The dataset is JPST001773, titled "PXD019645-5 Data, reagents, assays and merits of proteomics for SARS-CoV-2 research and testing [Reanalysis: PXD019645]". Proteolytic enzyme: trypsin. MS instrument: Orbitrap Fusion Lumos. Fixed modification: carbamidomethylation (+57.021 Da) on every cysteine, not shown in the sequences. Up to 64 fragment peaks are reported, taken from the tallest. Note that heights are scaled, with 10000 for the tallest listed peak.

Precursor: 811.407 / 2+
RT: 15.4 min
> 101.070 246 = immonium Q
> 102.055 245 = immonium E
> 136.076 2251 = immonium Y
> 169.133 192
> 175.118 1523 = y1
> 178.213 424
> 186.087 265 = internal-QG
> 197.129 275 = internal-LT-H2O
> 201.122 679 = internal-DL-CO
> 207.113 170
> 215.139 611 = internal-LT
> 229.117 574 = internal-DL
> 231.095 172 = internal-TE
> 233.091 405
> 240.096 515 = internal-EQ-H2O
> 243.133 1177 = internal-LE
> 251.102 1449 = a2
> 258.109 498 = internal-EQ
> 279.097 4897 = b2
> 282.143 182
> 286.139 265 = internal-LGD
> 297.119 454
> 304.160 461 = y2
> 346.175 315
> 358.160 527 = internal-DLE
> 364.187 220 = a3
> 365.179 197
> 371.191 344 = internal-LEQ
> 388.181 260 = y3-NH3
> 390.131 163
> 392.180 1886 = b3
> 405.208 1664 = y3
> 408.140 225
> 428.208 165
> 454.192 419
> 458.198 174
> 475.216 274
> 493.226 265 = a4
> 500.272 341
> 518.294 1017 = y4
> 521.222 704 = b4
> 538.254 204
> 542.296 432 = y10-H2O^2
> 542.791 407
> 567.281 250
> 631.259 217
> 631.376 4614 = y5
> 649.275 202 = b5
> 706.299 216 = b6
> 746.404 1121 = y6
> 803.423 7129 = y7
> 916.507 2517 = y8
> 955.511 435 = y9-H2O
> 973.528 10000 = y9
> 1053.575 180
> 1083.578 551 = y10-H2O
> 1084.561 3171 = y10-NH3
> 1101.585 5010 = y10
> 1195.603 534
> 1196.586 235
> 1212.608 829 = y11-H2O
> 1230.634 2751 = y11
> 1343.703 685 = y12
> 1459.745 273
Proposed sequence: YDLEQGLGDLLTER
Confidence in the match: firm, 99%
Modifications: none; Intensity explained: 91%; Measured neutral mass: 1620.799 Da; Residues whose order the peaks leave open: Y1-D2